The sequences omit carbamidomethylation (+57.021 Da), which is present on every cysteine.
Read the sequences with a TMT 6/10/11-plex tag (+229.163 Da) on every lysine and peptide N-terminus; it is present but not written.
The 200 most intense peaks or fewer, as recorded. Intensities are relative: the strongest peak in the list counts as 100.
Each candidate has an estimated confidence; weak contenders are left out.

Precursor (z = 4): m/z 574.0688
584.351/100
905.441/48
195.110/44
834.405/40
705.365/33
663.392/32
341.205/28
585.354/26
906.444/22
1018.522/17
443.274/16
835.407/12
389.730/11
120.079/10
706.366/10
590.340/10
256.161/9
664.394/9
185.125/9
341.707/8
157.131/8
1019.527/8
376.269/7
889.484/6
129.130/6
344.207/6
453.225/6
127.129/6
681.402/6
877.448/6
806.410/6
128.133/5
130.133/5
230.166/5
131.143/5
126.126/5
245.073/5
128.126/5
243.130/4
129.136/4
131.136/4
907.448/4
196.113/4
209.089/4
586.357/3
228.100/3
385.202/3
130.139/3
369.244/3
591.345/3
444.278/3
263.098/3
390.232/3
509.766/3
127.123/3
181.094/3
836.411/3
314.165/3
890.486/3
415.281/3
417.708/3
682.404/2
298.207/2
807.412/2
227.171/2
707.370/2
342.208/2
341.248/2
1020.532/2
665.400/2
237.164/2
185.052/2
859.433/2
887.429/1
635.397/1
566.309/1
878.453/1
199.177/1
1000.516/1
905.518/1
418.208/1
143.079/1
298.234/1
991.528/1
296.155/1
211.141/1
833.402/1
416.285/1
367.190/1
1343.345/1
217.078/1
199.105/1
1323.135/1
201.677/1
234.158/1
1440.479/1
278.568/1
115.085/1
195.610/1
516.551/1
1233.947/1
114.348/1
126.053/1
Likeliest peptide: NVFDEAILAALEPPE(-18.01)PK [0.90]
PTMs: dehydration on E15
Monoisotopic mass: 2292.2771 Da
Mass error: -13.5 ppm
Protein: Cell division control protein 42 homolog (Cdc42, P60766)
Species: Mus musculus
Measured neutral mass: 2292.246 Da
Order not shown by the fragments: L8-E12
Interpreted peaks: y3 584.351; b6 905.441; int PP 195.110; b5 834.405; b4 705.365; y4-H2O 663.392; y4^2+ 341.205; y3 isotope 585.354; b6 isotope 906.444; b7 1018.522; b2 443.274; b5 isotope 835.407; y5^2+ 389.730; immonium F 120.079; b4 isotope 706.366; b3 590.340; int LAA 256.161; y4-H2O isotope 664.394; int AI 185.125; y4^2+ isotope 341.707; int AI-CO 157.131; b7 isotope 1019.527; y1 376.269; y6-H2O 889.484; reporter 129.130; b1 344.207; reporter 127.129; y4 681.402; a6 877.448; a5 806.410; reporter 128.133; reporter 130.133; cleaved tag 230.166; reporter 131.143; reporter 126.126; int DE 245.073; reporter 128.126; int LE 243.130; reporter 129.136; reporter 131.136; b6 2nd isotope 907.448; int PP isotope 196.113; int PE(-18.01) 209.089; y3 2nd isotope 586.357; int AALE 385.202; reporter 130.139; int AILA 369.244; b3 isotope 591.345; b2 isotope 444.278; int FD 263.098; y5^2+ isotope 390.232; reporter 127.123; int PE(-18.01)-CO 181.094; b5 2nd isotope 836.411; int EAI 314.165; y6-H2O isotope 890.486; a2 415.281; y4 isotope 682.404; int AIL 298.207; a5 isotope 807.412; int IL 227.171; b4 2nd isotope 707.370; y4^2+ 2nd isotope 342.208; b7 2nd isotope 1020.532; y4-H2O 2nd isotope 665.400; y2^2+ 237.164; b6-H2O 887.429; a6 isotope 878.453; int IL-CO 199.177; b7-H2O 1000.516; int AA 143.079; int EAI-H2O 296.155; a2 isotope 416.285; int DE-CO 217.078; int AA-CO 115.085

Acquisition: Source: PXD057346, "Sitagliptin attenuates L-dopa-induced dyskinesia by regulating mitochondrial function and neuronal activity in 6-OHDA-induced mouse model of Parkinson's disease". Sample: Mus musculus. The sample: run type: fraction series; material: striatum; mixed conditions: vehicle + L-dopa and sitagliptin + L-dopa; fraction: fraction 03. The proteins underwent trypsin digestion. Mass spectrometer: Orbitrap Exploris 240. Fragmentation method: HCD.